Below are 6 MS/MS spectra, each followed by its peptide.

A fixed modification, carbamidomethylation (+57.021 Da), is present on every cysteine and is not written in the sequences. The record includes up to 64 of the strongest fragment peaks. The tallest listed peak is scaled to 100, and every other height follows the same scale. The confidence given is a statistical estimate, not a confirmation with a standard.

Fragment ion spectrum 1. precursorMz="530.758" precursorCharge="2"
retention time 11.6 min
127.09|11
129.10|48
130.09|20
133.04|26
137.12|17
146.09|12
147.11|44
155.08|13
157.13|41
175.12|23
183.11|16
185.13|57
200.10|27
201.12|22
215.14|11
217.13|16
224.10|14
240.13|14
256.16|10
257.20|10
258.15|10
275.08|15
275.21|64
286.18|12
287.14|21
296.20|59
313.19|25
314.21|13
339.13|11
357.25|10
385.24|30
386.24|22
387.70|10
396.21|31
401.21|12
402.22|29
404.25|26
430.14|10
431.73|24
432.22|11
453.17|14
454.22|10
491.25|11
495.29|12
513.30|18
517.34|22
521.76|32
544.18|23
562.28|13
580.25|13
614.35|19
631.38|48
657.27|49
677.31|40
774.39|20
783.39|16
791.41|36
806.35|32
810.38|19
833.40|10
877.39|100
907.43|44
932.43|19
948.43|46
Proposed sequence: (pyro)-QSACNLEKK
How sure: high
Chemical formula: C43H73N13O16S | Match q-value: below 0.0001
What each peak is:
127.09|11 <unassigned>
129.10|48 <y(1)-H2O>
130.09|20 <y(1)-NH3>
133.04|26 <immonium C(cam)>
137.12|17 <unassigned>
146.09|12 <unassigned>
147.11|44 <y(1)>
155.08|13 <unassigned>
157.13|41 <unassigned>
175.12|23 <unassigned>
183.11|16 <unassigned>
185.13|57 <unassigned>
200.10|27 <unassigned>
201.12|22 <unassigned>
215.14|11 <unassigned>
217.13|16 <unassigned>
224.10|14 <unassigned>
240.13|14 <unassigned>
256.16|10 <unassigned>
257.20|10 <y(2)-H2O>
258.15|10 <unassigned>
275.08|15 <unassigned>
275.21|64 <y(2)>
286.18|12 <unassigned>
287.14|21 <unassigned>
296.20|59 <unassigned>
313.19|25 <unassigned>
314.21|13 <unassigned>
339.13|11 <unassigned>
357.25|10 <unassigned>
385.24|30 <unassigned>
386.24|22 <y(3)-H2O>
387.70|10 <y(6)-NH3^2+>
396.21|31 <y(6)^2+>
401.21|12 <unassigned>
402.22|29 <unassigned>
404.25|26 <y(3)>
430.14|10 <b(4)>
431.73|24 <y(7)^2+>
432.22|11 <unassigned>
453.17|14 <unassigned>
454.22|10 <unassigned>
491.25|11 <unassigned>
495.29|12 <unassigned>
513.30|18 <unassigned>
517.34|22 <y(4)>
521.76|32 <p-H2O^2+>
544.18|23 <b(5)>
562.28|13 <unassigned>
580.25|13 <unassigned>
614.35|19 <y(5)-NH3>
631.38|48 <y(5)>
657.27|49 <b(6)>
677.31|40 <unassigned>
774.39|20 <y(6)-NH3>
783.39|16 <unassigned>
791.41|36 <y(6)>
806.35|32 <unassigned>
810.38|19 <unassigned>
833.40|10 <unassigned>
877.39|100 <unassigned>
907.43|44 <unassigned>
932.43|19 <unassigned>
948.43|46 <unassigned>

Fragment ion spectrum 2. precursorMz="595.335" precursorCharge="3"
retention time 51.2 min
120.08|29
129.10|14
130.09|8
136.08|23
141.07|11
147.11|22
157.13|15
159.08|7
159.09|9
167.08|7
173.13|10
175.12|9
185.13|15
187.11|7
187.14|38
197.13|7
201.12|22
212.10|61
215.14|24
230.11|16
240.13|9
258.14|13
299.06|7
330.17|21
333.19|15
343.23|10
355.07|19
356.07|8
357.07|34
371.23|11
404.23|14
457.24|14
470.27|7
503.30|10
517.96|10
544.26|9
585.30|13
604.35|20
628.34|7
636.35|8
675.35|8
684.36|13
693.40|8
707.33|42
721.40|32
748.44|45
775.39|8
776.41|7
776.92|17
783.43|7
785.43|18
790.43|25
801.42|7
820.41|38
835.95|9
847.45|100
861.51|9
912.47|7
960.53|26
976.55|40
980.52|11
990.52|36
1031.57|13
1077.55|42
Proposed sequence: LTQGLQEALDRADLLK
How sure: fairly high
Chemical formula: C77H134N22O26 | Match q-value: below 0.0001
What each peak is:
120.08|29 <unassigned>
129.10|14 <y(1)-H2O>
130.09|8 <y(1)-NH3>
136.08|23 <unassigned>
141.07|11 <unassigned>
147.11|22 <y(1)>
157.13|15 <unassigned>
159.08|7 <unassigned>
159.09|9 <unassigned>
167.08|7 <unassigned>
173.13|10 <unassigned>
175.12|9 <unassigned>
185.13|15 <unassigned>
187.11|7 <unassigned>
187.14|38 <y(3)^2+>
197.13|7 <b(2)-H2O>
201.12|22 <unassigned>
212.10|61 <unassigned>
215.14|24 <b(2)>
230.11|16 <unassigned>
240.13|9 <unassigned>
258.14|13 <unassigned>
299.06|7 <unassigned>
330.17|21 <unassigned>
333.19|15 <unassigned>
343.23|10 <unassigned>
355.07|19 <unassigned>
356.07|8 <unassigned>
357.07|34 <unassigned>
371.23|11 <unassigned>
404.23|14 <unassigned>
457.24|14 <unassigned>
470.27|7 <unassigned>
503.30|10 <unassigned>
517.96|10 <unassigned>
544.26|9 <unassigned>
585.30|13 <unassigned>
604.35|20 <unassigned>
628.34|7 <unassigned>
636.35|8 <y(11)^2+>
675.35|8 <unassigned>
684.36|13 <unassigned>
693.40|8 <unassigned>
707.33|42 <unassigned>
721.40|32 <y(13)^2+>
748.44|45 <unassigned>
775.39|8 <unassigned>
776.41|7 <unassigned>
776.92|17 <y(14)-NH3^2+>
783.43|7 <unassigned>
785.43|18 <y(14)^2+>
790.43|25 <unassigned>
801.42|7 <unassigned>
820.41|38 <unassigned>
835.95|9 <y(15)^2+>
847.45|100 <unassigned>
861.51|9 <unassigned>
912.47|7 <unassigned>
960.53|26 <unassigned>
976.55|40 <unassigned>
980.52|11 <unassigned>
990.52|36 <unassigned>
1031.57|13 <unassigned>
1077.55|42 <unassigned>

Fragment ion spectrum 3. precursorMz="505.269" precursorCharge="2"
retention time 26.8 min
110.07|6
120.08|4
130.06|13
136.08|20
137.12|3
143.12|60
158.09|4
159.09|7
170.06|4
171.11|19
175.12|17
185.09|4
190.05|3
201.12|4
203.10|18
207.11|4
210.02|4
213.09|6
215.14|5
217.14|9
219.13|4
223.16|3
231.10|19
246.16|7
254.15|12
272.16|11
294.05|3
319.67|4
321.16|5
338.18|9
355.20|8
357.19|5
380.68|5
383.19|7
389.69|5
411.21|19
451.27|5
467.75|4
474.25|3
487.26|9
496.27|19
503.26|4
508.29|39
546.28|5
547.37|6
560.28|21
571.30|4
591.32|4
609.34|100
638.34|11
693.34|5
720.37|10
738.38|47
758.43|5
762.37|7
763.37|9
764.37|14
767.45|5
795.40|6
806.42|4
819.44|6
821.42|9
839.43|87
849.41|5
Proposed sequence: GLTETGLYR
How sure: high
Chemical formula: C44H72N12O15 | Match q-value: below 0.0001
What each peak is:
110.07|6 <unassigned>
120.08|4 <unassigned>
130.06|13 <unassigned>
136.08|20 <immonium Y>
137.12|3 <unassigned>
143.12|60 <a(2)>
158.09|4 <y(1)-NH3>
159.09|7 <unassigned>
170.06|4 <unassigned>
171.11|19 <b(2)>
175.12|17 <y(1)>
185.09|4 <unassigned>
190.05|3 <unassigned>
201.12|4 <unassigned>
203.10|18 <internal-TE-CO>
207.11|4 <unassigned>
210.02|4 <unassigned>
213.09|6 <internal-TE-H2O>
215.14|5 <internal-LT>
217.14|9 <unassigned>
219.13|4 <unassigned>
223.16|3 <unassigned>
231.10|19 <internal-TE>
246.16|7 <unassigned>
254.15|12 <b(3)-H2O>
272.16|11 <b(3)>
294.05|3 <unassigned>
319.67|4 <unassigned>
321.16|5 <y(2)-NH3>
338.18|9 <y(2)>
355.20|8 <unassigned>
357.19|5 <unassigned>
380.68|5 <unassigned>
383.19|7 <b(4)-H2O>
389.69|5 <unassigned>
411.21|19 <y(7)-H2O^2+>
451.27|5 <y(3)>
467.75|4 <y(8)-H2O^2+>
474.25|3 <unassigned>
487.26|9 <unassigned>
496.27|19 <p-H2O^2+>
503.26|4 <unassigned>
508.29|39 <y(4)>
546.28|5 <unassigned>
547.37|6 <unassigned>
560.28|21 <unassigned>
571.30|4 <unassigned>
591.32|4 <y(5)-H2O>
609.34|100 <y(5)>
638.34|11 <unassigned>
693.34|5 <unassigned>
720.37|10 <y(6)-H2O>
738.38|47 <y(6)>
758.43|5 <unassigned>
762.37|7 <unassigned>
763.37|9 <unassigned>
764.37|14 <unassigned>
767.45|5 <unassigned>
795.40|6 <unassigned>
806.42|4 <unassigned>
819.44|6 <unassigned>
821.42|9 <y(7)-H2O>
839.43|87 <y(7)>
849.41|5 <unassigned>

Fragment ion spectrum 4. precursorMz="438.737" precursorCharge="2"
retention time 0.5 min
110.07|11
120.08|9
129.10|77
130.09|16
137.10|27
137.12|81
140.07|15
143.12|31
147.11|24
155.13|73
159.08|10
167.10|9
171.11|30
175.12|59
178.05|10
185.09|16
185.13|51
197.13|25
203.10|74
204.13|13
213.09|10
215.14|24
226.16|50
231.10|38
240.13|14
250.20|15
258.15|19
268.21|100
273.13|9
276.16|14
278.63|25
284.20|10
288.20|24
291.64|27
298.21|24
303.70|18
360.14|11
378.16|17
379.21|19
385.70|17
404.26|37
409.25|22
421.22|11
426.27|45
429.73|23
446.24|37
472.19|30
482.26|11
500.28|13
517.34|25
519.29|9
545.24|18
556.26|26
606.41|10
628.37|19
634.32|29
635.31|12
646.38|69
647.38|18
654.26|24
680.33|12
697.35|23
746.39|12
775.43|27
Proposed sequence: TEELKEK
How sure: high
Chemical formula: C37H65N9O15 | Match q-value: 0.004
What each peak is:
110.07|11 <unassigned>
120.08|9 <unassigned>
129.10|77 <y(1)-H2O>
130.09|16 <y(1)-NH3>
137.10|27 <unassigned>
137.12|81 <unassigned>
140.07|15 <unassigned>
143.12|31 <unassigned>
147.11|24 <y(1)>
155.13|73 <unassigned>
159.08|10 <unassigned>
167.10|9 <unassigned>
171.11|30 <unassigned>
175.12|59 <unassigned>
178.05|10 <unassigned>
185.09|16 <unassigned>
185.13|51 <unassigned>
197.13|25 <unassigned>
203.10|74 <a(2)>
204.13|13 <unassigned>
213.09|10 <b(2)-H2O>
215.14|24 <unassigned>
226.16|50 <unassigned>
231.10|38 <b(2)>
240.13|14 <unassigned>
250.20|15 <unassigned>
258.15|19 <y(2)-H2O>
268.21|100 <unassigned>
273.13|9 <unassigned>
276.16|14 <y(2)>
278.63|25 <unassigned>
284.20|10 <unassigned>
288.20|24 <unassigned>
291.64|27 <unassigned>
298.21|24 <unassigned>
303.70|18 <unassigned>
360.14|11 <b(3)>
378.16|17 <unassigned>
379.21|19 <y(6)-H2O^2+>
385.70|17 <unassigned>
404.26|37 <y(3)>
409.25|22 <unassigned>
421.22|11 <unassigned>
426.27|45 <unassigned>
429.73|23 <p-H2O^2+>
446.24|37 <unassigned>
472.19|30 <unassigned>
482.26|11 <unassigned>
500.28|13 <internal-EELK>
517.34|25 <y(4)>
519.29|9 <unassigned>
545.24|18 <unassigned>
556.26|26 <unassigned>
606.41|10 <unassigned>
628.37|19 <y(5)-H2O>
634.32|29 <unassigned>
635.31|12 <unassigned>
646.38|69 <y(5)>
647.38|18 <unassigned>
654.26|24 <unassigned>
680.33|12 <unassigned>
697.35|23 <unassigned>
746.39|12 <unassigned>
775.43|27 <y(6)>

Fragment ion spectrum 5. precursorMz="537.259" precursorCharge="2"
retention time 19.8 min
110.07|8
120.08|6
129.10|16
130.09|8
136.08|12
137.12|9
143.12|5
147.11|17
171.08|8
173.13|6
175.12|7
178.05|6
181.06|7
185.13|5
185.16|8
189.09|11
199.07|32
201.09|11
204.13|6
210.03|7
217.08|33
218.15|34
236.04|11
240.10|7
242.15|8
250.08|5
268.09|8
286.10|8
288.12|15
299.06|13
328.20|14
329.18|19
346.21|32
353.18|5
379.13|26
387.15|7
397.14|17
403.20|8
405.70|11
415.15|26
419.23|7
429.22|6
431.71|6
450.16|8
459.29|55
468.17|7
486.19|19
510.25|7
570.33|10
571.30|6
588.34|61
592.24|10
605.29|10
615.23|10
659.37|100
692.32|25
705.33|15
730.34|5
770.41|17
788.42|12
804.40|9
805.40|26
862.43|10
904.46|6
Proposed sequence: (pyro)-QSSEAEIQAK
How sure: high
Chemical formula: C44H72N12O19 | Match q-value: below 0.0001
What each peak is:
110.07|8 <unassigned>
120.08|6 <unassigned>
129.10|16 <y(1)-H2O>
130.09|8 <y(1)-NH3>
136.08|12 <unassigned>
137.12|9 <unassigned>
143.12|5 <unassigned>
147.11|17 <y(1)>
171.08|8 <a(2)>
173.13|6 <unassigned>
175.12|7 <unassigned>
178.05|6 <unassigned>
181.06|7 <b(2)-H2O>
185.13|5 <unassigned>
185.16|8 <unassigned>
189.09|11 <internal-SE-CO>
199.07|32 <b(2)>
201.09|11 <internal-EA>
204.13|6 <unassigned>
210.03|7 <unassigned>
217.08|33 <internal-SE>
218.15|34 <y(2)>
236.04|11 <unassigned>
240.10|7 <unassigned>
242.15|8 <internal-IQ>
250.08|5 <unassigned>
268.09|8 <b(3)-H2O>
286.10|8 <b(3)>
288.12|15 <internal-SEA>
299.06|13 <unassigned>
328.20|14 <y(3)-H2O>
329.18|19 <y(3)-NH3>
346.21|32 <y(3)>
353.18|5 <unassigned>
379.13|26 <unassigned>
387.15|7 <a(4)>
397.14|17 <b(4)-H2O>
403.20|8 <unassigned>
405.70|11 <unassigned>
415.15|26 <b(4)>
419.23|7 <unassigned>
429.22|6 <y(8)-H2O^2+>
431.71|6 <unassigned>
450.16|8 <unassigned>
459.29|55 <y(4)>
468.17|7 <b(5)-H2O>
486.19|19 <b(5)>
510.25|7 <unassigned>
570.33|10 <y(5)-H2O>
571.30|6 <unassigned>
588.34|61 <y(5)>
592.24|10 <unassigned>
605.29|10 <unassigned>
615.23|10 <b(6)>
659.37|100 <y(6)>
692.32|25 <unassigned>
705.33|15 <unassigned>
730.34|5 <unassigned>
770.41|17 <y(7)-H2O>
788.42|12 <y(7)>
804.40|9 <unassigned>
805.40|26 <unassigned>
862.43|10 <unassigned>
904.46|6 <unassigned>

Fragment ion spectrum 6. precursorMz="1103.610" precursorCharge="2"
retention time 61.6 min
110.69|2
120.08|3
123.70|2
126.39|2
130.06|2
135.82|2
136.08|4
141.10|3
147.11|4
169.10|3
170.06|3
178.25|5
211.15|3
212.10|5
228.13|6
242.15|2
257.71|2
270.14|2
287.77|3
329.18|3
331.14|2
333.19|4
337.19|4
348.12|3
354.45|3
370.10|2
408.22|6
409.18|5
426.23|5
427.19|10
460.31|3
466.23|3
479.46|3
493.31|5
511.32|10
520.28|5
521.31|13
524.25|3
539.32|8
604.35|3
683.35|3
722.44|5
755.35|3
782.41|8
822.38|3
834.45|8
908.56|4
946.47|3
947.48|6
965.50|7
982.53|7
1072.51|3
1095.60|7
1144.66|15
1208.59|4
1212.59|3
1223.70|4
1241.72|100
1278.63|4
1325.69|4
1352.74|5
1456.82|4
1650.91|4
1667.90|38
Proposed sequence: ALGPSLPNSQPPPEVYVSLIK
How sure: fairly high
Chemical formula: C102H164N24O30 | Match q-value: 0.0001
What each peak is:
110.69|2 <unassigned>
120.08|3 <unassigned>
123.70|2 <unassigned>
126.39|2 <unassigned>
130.06|2 <unassigned>
135.82|2 <unassigned>
136.08|4 <immonium Y>
141.10|3 <unassigned>
147.11|4 <y(1)>
169.10|3 <unassigned>
170.06|3 <unassigned>
178.25|5 <unassigned>
211.15|3 <internal-LP>
212.10|5 <internal-PN>
228.13|6 <unassigned>
242.15|2 <b(3)>
257.71|2 <unassigned>
270.14|2 <unassigned>
287.77|3 <unassigned>
329.18|3 <unassigned>
331.14|2 <unassigned>
333.19|4 <unassigned>
337.19|4 <unassigned>
348.12|3 <unassigned>
354.45|3 <unassigned>
370.10|2 <unassigned>
408.22|6 <b(5)-H2O>
409.18|5 <unassigned>
426.23|5 <b(5)>
427.19|10 <internal-PNSQ>
460.31|3 <y(4)>
466.23|3 <unassigned>
479.46|3 <unassigned>
493.31|5 <unassigned>
511.32|10 <a(6)>
520.28|5 <internal-PPPEV>
521.31|13 <b(6)-H2O>
524.25|3 <internal-PNSQP>
539.32|8 <b(6)>
604.35|3 <unassigned>
683.35|3 <unassigned>
722.44|5 <y(6)>
755.35|3 <unassigned>
782.41|8 <unassigned>
822.38|3 <unassigned>
834.45|8 <y(15)^2+>
908.56|4 <unassigned>
946.47|3 <unassigned>
947.48|6 <b(10)-H2O>
965.50|7 <b(10)>
982.53|7 <unassigned>
1072.51|3 <unassigned>
1095.60|7 <unassigned>
1144.66|15 <y(10)>
1208.59|4 <unassigned>
1212.59|3 <unassigned>
1223.70|4 <y(11)-H2O>
1241.72|100 <y(11)>
1278.63|4 <unassigned>
1325.69|4 <unassigned>
1352.74|5 <y(12)-NH3>
1456.82|4 <y(13)>
1650.91|4 <unassigned>
1667.90|38 <y(15)>

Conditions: Biological source: Homo sapiens. Sample details: strain: PC-3; material: cells; extract: streptavidin pull-down of APEX-biotinylated proteins; silac mix: light empty-vector APEX control and heavy APEX-G3BP1. The digest was prepared with trypsin. The fragmentation method was HCD, and the measurements were made on Orbitrap Fusion Lumos.